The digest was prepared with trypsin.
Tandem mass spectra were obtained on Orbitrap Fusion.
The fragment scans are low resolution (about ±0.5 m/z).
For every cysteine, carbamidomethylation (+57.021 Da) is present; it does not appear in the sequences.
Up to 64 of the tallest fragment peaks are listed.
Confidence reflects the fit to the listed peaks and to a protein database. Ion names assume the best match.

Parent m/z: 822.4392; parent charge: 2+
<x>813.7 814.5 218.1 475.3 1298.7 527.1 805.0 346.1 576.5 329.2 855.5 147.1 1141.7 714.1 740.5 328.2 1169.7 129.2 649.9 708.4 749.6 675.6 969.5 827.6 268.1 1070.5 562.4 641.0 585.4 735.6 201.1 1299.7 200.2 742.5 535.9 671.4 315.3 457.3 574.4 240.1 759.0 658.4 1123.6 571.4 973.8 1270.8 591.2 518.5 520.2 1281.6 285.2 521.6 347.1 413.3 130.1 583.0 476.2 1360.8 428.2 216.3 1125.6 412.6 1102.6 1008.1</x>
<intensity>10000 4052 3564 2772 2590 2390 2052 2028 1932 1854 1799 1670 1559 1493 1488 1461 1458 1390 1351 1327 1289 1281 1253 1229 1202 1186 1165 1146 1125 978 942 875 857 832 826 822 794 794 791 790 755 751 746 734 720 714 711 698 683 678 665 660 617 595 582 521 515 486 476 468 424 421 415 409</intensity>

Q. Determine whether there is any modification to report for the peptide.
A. No modification to report.

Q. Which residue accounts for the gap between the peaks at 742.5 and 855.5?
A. Subtraction gives 113.0, which matches the residue mass of leucine or isoleucine (L/I) (113.1).

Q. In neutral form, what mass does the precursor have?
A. (m/z − 1.00728) × 2 = 1642.864 Da.

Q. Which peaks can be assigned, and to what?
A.
| m/z | ion |
|---|---|
| 147.1 | y1 +K |
| 218.1 | y2 +A |
| 346.1 | y3 +Q |
| 475.3 | y4 +E |
| 574.4 | y5 +V |
| 1102.6 | y10 |
| 285.2 | b2 +QR |
| 413.3 | b3 +K |
| 671.4 | b5 +EE |
| 742.5 | b6 +A |
| 855.5 | b7 +I |
| 969.5 | b8 +N |
| 1070.5 | b9 +T |
| 535.9 | b9++ |
| 1169.7 | b10 +V |
| 585.4 | b10++ |
| 1298.7 | b11 +E |
| 649.9 | b11++ |
| 714.1 | b12++ +Q |
| 129.2 | y1-H2O |
| 200.2 | y2-H2O |
| 201.1 | y2-NH3 |
| 328.2 | y3-H2O |
| 329.2 | y3-NH3 |
| 457.3 | y4-H2O |
| 658.4 | y6-NH3 |
| 268.1 | b2-NH3 |
| 1281.6 | b11-NH3 |
| 1141.7 | a10 |
| 1270.8 | a11 |
| 749.6 | b13++ or y13-H2O++ |
| 813.7 | precursor-H2O++ |
| 476.2 | y4 iso1 |
| 1299.7 | b11 iso1 |

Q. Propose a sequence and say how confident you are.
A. QRKEEAINTVEQAK
Confidence: 0.98

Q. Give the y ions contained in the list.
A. y1, y2, y3, y4, y5 and y10.

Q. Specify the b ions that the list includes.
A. b2, b3, b5, b6, b7, b8, b9, b10, b11 and b12.

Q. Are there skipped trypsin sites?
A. missed=2; after R2 and K3.

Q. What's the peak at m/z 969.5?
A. Peak m/z 969.5 -> b8: the first 8 residues (QRKEEAIN), charge 1+.